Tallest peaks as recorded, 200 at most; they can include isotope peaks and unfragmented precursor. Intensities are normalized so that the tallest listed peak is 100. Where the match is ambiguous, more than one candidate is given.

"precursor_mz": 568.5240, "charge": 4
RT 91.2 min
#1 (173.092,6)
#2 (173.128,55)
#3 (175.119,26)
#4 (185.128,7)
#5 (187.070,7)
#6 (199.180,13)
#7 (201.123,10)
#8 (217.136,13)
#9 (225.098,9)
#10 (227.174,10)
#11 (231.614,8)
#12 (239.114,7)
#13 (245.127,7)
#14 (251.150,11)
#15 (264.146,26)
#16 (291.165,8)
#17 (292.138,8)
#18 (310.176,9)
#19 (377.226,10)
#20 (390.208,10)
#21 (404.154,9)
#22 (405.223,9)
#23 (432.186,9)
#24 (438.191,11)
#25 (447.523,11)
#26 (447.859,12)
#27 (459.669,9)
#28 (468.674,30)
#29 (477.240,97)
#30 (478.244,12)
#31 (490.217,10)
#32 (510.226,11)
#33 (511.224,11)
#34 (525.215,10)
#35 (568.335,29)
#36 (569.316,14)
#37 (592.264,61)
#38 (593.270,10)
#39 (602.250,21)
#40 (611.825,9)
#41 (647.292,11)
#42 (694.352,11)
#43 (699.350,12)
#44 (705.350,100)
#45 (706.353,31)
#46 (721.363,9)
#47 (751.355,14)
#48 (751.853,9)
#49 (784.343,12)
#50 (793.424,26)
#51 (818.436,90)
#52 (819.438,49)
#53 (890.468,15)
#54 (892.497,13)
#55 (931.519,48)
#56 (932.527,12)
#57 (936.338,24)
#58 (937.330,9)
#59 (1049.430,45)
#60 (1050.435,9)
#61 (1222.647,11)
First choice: HTNHSDDELPGHLLLDSGASR, 0.99
Calculated mass: 2270.0676 Da; Precursor error: -0.3 ppm; Share of listed intensity explained: 68%; Measured neutral mass: 2270.067 Da
Peak labels: [(705.350, "y7"), (477.240, "y5"), (818.436, "y8"), (592.264, "y6"), (819.438, "y8 isotope"), (931.519, "y9"), (1049.430, "b9"), (706.353, "y7 isotope"), (468.674, "b8 2+"), (175.119, "y1"), (936.338, "b8"), (602.250, "b11 2+"), (199.180, "internal LL-CO"), (447.859, "b12 3+ isotope"), (478.244, "y5 isotope"), (932.527, "y9 isotope"), (447.523, "b12 3+"), (1222.647, "y12"), (251.150, "internal HL"), (490.217, "b4"), (525.215, "b9 2+"), (593.270, "y6 isotope"), (390.208, "y4"), (227.174, "internal LL"), (611.825, "y12 2+"), (1050.435, "b9 isotope"), (404.154, "b7 2+"), (459.669, "b8-H2O 2+"), (225.098, "internal HS"), (405.223, "internal LPGH"), (292.138, "internal PGH"), (239.114, "b2"), (245.127, "y2-NH3")]

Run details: Organism(s): Saccharomyces cerevisiae. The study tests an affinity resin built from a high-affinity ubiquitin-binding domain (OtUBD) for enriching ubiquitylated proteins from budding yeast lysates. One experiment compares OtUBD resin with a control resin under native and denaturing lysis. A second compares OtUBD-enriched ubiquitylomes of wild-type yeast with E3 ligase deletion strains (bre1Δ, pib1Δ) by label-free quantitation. Protein cleavage by trypsin. Instrument = Q Exactive.